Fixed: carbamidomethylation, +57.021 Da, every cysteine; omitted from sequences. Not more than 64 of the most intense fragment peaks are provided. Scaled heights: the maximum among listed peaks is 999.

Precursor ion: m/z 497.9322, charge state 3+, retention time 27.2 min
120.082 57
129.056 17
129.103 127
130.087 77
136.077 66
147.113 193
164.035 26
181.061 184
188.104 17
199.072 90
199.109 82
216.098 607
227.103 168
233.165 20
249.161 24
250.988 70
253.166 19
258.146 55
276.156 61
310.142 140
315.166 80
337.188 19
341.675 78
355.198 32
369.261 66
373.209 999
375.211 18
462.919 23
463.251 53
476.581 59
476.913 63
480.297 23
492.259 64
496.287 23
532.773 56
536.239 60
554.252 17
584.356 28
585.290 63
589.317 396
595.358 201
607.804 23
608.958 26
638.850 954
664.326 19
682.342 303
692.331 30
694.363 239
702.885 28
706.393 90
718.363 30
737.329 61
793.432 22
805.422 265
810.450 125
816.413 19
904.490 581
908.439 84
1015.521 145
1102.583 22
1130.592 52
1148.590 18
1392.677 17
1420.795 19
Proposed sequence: SQVLRPEPPDPEK (99%)
Mods: none | Formula: C65H106N18O22 | From protein: Protein FAM53C (FAM53C, Q9NYF3) | Neutral mass: 1490.775 Da | Residues whose order the peaks leave open: P6-E7, P9-D10
Labelled peaks: 147.113 = y1, 276.156 = y2, 373.209 = y3, 585.290 = y5, 682.342 = y6, 341.675 = y6(2+), 908.439 = y8, 532.773 = y9(2+), 589.317 = y10(2+), 638.850 = y11(2+), 702.885 = y12(2+), 216.098 = b2, 315.166 = b3, 584.356 = b5, 810.450 = b7, 129.103 = y1-H2O, 130.087 = y1-NH3, 258.146 = y2-H2O, 355.198 = y3-H2O, 664.326 = y6-H2O, 694.363 = y12-NH3(2+), 199.072 = b2-NH3, 188.104 = a2, 492.259 = prec-NH3(3+), 199.109 = int. PE-CO, 227.103 = int. PE, 310.142 = int. PPD, 369.261 = int. VLR, 496.287 = int. LRPE, 536.239 = int. PEPPD

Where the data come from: Species of origin: Homo sapiens. Fragmentation type: HCD.